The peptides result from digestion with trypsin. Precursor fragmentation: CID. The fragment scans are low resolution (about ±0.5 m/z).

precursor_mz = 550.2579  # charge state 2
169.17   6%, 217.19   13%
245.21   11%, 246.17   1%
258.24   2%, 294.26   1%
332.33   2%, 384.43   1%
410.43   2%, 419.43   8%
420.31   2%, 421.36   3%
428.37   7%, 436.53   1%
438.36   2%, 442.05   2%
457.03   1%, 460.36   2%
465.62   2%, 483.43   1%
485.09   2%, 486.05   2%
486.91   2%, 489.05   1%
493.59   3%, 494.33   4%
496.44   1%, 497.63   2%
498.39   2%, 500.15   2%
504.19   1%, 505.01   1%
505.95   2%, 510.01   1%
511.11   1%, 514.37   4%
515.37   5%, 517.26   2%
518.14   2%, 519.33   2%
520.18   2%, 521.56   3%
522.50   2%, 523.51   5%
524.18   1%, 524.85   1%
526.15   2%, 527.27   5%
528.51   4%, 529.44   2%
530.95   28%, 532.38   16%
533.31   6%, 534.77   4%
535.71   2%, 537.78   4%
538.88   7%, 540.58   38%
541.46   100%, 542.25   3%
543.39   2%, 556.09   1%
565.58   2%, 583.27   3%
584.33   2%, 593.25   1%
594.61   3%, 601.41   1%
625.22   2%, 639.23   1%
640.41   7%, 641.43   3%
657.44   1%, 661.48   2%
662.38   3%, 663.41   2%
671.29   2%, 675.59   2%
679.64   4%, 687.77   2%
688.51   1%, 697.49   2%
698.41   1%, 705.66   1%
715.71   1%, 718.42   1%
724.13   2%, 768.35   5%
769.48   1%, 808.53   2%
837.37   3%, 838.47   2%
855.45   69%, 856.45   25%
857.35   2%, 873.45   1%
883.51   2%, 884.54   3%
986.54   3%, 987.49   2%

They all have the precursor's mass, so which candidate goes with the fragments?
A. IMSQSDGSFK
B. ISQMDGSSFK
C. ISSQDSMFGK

IMSQSDGSFK, choice A.

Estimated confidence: 98%
Interpreted peaks:
438.36: y4
640.41: y6
768.35: y7
855.45: y8
986.54: y9
245.21: b2
662.38: b6
421.36: y4-NH3
837.37: y8-H2O
217.19: a2
519.33: a5
541.46: prec-H2O++
641.43: y6 isotope
769.48: y7 isotope
838.47: y8-H2O isotope
856.45: y8 isotope
987.49: y9 isotope